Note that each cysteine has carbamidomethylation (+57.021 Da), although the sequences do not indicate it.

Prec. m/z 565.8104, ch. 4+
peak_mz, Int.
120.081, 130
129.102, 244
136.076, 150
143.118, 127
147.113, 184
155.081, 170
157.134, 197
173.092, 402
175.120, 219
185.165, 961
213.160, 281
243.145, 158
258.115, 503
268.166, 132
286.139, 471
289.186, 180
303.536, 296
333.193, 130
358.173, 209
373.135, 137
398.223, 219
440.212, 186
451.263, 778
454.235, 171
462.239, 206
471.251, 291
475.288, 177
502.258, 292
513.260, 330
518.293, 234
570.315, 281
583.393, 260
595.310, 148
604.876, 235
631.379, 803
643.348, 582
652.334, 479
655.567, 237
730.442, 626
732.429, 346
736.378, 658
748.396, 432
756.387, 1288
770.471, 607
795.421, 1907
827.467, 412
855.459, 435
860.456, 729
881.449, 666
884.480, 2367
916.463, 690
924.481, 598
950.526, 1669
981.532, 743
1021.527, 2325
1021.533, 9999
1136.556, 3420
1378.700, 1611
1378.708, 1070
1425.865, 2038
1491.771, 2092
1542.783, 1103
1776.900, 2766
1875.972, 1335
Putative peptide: LVTAVGEVINKDPETKDYLR 99%
Modified residues: none | Formula: C100H166N26O33 | Intensity explained: 54% | Cleavages seen: 12 of 19 | Neutral mass: 2259.212 Da
What each peak is:
immonium Y: 136.076
internal-TA-H2O: 155.081
internal-TA: 173.092
y1: 175.120
a2: 185.165
b2: 213.160
internal-NK: 243.145
internal-VGE: 286.139
internal-NKD: 358.173
y6^2: 398.223
y3: 451.263
y7-NH3^2: 454.235
y8-H2O^2: 502.258
y6: 795.421
y14^2: 860.456
y7: 924.481
y8: 1021.533
y9: 1136.556
y11: 1378.700
y12: 1491.771
y15: 1776.900
y16: 1875.972

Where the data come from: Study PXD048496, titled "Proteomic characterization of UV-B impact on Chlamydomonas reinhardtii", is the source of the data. Taxonomy: Chlamydomonas reinhardtii. Experimental condition: material: cells, membrane-enriched pellet; treatment: control (UV-B blocked); time: 16 h; medium: High Salt Medium. Digestion protease: trypsin. Spectrometer: Q Exactive HF.